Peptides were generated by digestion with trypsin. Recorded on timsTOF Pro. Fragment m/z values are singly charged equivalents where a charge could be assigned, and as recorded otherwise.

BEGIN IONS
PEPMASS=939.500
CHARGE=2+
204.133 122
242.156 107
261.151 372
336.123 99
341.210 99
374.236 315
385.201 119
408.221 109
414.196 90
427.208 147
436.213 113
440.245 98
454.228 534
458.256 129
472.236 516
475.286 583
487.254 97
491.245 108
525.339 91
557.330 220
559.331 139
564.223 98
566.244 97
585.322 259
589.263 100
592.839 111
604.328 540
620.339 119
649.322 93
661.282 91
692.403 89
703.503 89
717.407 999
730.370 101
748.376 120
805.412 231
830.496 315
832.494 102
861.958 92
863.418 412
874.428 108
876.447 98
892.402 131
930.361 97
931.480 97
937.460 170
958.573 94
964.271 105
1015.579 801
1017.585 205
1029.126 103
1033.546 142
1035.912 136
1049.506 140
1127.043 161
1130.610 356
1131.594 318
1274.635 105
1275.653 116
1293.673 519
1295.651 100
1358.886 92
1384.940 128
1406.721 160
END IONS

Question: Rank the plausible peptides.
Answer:
* VGLSDLYN[Deamidated]GQILETIGGK - very strong, 99%

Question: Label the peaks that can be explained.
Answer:
204.133,y2+
261.151,y3+
374.236,y4+
475.286,y5+
604.328,y6+
717.407,y7+
830.496,y8+
958.573,y9+
1015.579,y10+
1130.610,y11+
1293.673,y12+
472.236,b5+
585.322,b6+
748.376,b7+
863.418,b8+
458.256,y5-NH3+
1275.653,y12-H2O+
454.228,b5-H2O+
730.370,b7-H2O+
557.330,a6+
414.196,int(N[Deamidated]GQI)

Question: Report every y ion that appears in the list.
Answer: y2, y3, y4, y5, y6, y7, y8, y9, y10, y11 and y12.

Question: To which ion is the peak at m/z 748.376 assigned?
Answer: Assignment for m/z 748.376: b7+, i.e. the first 7 residues (VGLSDLY), charge 1+.